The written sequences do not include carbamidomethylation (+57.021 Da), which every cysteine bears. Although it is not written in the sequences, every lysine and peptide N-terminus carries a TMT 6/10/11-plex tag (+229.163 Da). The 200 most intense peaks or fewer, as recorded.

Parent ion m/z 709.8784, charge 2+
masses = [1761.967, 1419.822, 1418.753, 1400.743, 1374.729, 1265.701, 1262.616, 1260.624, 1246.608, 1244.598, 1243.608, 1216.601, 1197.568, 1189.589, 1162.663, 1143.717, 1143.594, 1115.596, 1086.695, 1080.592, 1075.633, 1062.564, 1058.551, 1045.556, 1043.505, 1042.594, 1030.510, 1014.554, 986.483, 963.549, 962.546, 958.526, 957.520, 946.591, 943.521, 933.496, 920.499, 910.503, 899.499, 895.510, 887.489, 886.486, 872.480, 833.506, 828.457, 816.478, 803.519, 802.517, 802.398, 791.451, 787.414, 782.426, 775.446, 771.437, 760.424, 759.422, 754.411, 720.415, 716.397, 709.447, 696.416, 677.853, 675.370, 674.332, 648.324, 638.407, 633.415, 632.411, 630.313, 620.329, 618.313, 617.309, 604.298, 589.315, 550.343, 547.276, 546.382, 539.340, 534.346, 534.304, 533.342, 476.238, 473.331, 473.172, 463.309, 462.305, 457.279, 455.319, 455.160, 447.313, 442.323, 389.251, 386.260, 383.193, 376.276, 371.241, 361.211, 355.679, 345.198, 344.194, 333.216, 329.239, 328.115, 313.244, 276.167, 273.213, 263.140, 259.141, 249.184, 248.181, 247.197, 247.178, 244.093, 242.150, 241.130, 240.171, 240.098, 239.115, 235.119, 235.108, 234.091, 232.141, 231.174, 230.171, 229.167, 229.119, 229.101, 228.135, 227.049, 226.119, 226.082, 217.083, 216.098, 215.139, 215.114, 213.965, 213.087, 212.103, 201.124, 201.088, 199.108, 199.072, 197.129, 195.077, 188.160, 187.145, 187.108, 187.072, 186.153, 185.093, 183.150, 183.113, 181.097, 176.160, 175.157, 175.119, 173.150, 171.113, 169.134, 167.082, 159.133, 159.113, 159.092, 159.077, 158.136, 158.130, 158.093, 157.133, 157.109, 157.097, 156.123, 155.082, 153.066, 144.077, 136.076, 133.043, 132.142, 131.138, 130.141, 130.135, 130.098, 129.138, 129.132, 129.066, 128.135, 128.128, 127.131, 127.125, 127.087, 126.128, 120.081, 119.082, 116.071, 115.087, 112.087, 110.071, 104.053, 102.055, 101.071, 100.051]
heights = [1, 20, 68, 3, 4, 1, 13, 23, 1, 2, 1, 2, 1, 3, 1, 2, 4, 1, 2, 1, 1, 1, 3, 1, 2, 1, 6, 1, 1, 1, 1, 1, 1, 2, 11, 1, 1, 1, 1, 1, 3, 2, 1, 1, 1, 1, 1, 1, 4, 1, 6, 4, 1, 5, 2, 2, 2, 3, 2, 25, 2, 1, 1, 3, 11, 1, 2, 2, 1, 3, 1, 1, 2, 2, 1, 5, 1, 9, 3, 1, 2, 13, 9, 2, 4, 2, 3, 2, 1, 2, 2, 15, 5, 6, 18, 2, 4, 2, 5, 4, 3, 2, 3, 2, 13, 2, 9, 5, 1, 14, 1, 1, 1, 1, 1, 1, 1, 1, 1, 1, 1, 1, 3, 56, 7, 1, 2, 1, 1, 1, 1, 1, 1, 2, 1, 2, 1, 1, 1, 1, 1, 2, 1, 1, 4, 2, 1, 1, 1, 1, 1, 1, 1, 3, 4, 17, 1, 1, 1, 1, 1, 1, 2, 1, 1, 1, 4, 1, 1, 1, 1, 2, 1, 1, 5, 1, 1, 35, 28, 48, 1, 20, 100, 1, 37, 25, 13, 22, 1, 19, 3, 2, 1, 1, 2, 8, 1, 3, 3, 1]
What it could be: {"MDATPGIDLTR": "99%"}
Modifications: only the fixed ones; Molecular formula: C57[13C]4H104N15[15N]O20S; Monoisotopic mass: 1417.7438 Da; Share of listed intensity explained: 62%; From protein: Keratin, type I cytoskeletal 13 (KRT13, P13646); Organism: Homo sapiens; Residues the ladder does not order: P5-G6, I7-D8
Annotated peaks: 175.119 is y1; 276.167 is y2; 389.251 is y3; 771.437 is y7; 872.480 is y8; 943.521 is y9; 1058.551 is y10; 361.211 is b1; 476.238 is b2; 547.276 is b3; 648.324 is b4; 802.398 is b6; 1030.510 is b8; 1143.594 is b9; 157.109 is y1-H2O; 158.093 is y1-NH3; 259.141 is y2-NH3; 371.241 is y3-H2O; 754.411 is y7-NH3; 630.313 is b4-H2O; 333.216 is a1; 620.329 is a4; 1115.596 is a9; 1418.753 is prec; 383.193 is int(PGID); 104.053 is imm M; 112.087 is imm R-NH3; 230.171 is intact tag; 126.128 is reporter ion; 127.125 is reporter ion; 127.131 is reporter ion; 128.128 is reporter ion; 128.135 is reporter ion; 129.132 is reporter ion; 129.138 is reporter ion; 130.135 is reporter ion; 130.141 is reporter ion; 131.138 is reporter ion; 132.142 is reporter ion 13C; 231.174 is intact tag 13C

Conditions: organism=Homo sapiens. Sample conditions: material: esophageal biopsy; multiplexed: Barrett's esophagus, paired adjacent normal and non-Barrett's control biopsies. The sample was digested using trypsin. Instrument of acquisition: Q Exactive HF-X. Fragment m/z values are singly charged equivalents where a charge could be assigned, and as recorded otherwise.